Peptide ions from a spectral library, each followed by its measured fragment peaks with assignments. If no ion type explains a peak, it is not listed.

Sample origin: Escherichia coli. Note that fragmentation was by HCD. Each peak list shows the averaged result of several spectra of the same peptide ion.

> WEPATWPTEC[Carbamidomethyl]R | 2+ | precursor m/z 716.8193
102.055	2.5 <imm. E>
141.102	19.8 <PA-28 internal>
159.092	21.2 <imm. W>
169.097	29.5 <PA internal>
170.098	2.9 <PA internal isotope>
171.113	2.8 <PT-28 internal>
173.092	3.1 <AT internal>
175.119	9.8 <y1>
199.108	2.8 <PT internal>
227.102	4.3 <EP internal>
252.134	11.7 <PAT-18 internal>
270.146	28.9 <PAT internal>
288.134	22.7 <a2>
316.129	20.6 <b2>
331.650	3.7 <y5^2>
335.149	13.9 <y2>
424.689	2.2 <y6^2>
464.192	1.8 <y3>
550.253	12.4 <y9-18^2>
559.258	21.8 <y9^2>
565.239	4.6 <y4>
644.281	2.3 <y5-18>
645.266	5.9 <y5-17>
662.292	100.0 <y5>
848.371	29.0 <y6>
949.419	31.5 <y7>
1020.456	14.8 <y8>
1099.496	2.4 <y9-18>
1117.509	67.0 <y9>
1246.550	1.9 <y10>
Match probability: 0.99

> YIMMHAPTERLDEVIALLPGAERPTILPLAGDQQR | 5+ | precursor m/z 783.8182
277.155	3.5 <b2>
282.181	2.4 <PLA internal>
337.664	1.4 <y6^2>
408.194	3.2 <b3>
431.236	10.6 <y3>
442.733	18.4 <y8^2>
499.276	1.5 <y9^2>
546.263	3.3 <y4>
603.284	24.4 <y5>
606.999	2.9 <y17^3>
648.299	2.1 <a5>
674.321	31.1 <y6>
676.297	4.7 <b5>
729.847	2.9 <b12^2>
732.916	1.4 <y13^2>
747.331	7.5 <b6>
787.405	10.9 <y7>
832.956	1.4 <y15^2>
843.902	33.6 <b14^2>
861.469	6.9 <y16^2>
884.458	28.3 <y8>
900.445	26.9 <b15^2>
909.995	100.0 <y17^2>
935.964	62.5 <b16^2>
966.537	4.4 <y18^2>
973.521	3.2 <b26^3>
992.505	28.0 <b17^2>
1011.215	3.0 <b27^3>
1023.080	1.6 <y19^2>
1049.048	10.7 <b18^2>
1056.917	1.4 <y29^3>
1308.724	3.7 <y12>
Match probability: 0.99

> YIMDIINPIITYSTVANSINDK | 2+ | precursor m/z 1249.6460
183.149	6.9 <PI-28 internal>
211.144	8.0 <PI internal>
227.176	4.7 <II internal>
228.134	5.7 <IN internal>
229.118	6.4 <DI internal>
247.075	12.6 <MD internal>
249.160	46.9 <a2>
277.155	59.4 <b2>
324.228	5.8 <PII internal>
342.203	7.1 <DII internal>
376.183	18.3 <y3>
408.195	7.3 <b3>
489.267	7.0 <y4>
495.227	7.1 <a4>
523.222	95.0 <b4>
576.299	17.0 <y5>
608.311	31.9 <a5>
618.294	8.6 <b5-18>
636.306	51.2 <b5>
673.314	4.6 <y6-17>
690.342	23.4 <y6>
721.396	5.2 <a6>
749.391	15.9 <b6>
761.379	49.7 <y7>
846.412	8.2 <b7-17>
860.448	14.7 <y8>
863.433	9.4 <b7>
960.487	5.9 <b8>
961.495	17.8 <y9>
1048.527	33.0 <y10>
1211.590	25.4 <y11>
1295.617	5.1 <y12-17>
1312.639	62.5 <y12>
1425.729	37.8 <y13>
1538.805	8.7 <y14>
1617.846	5.8 <y15-18>
1618.839	10.1 <y15-17>
1635.860	100.0 <y15>
1732.881	7.2 <y16-17>
1749.905	43.3 <y16>
1862.996	18.5 <y17>
Match probability: 0.99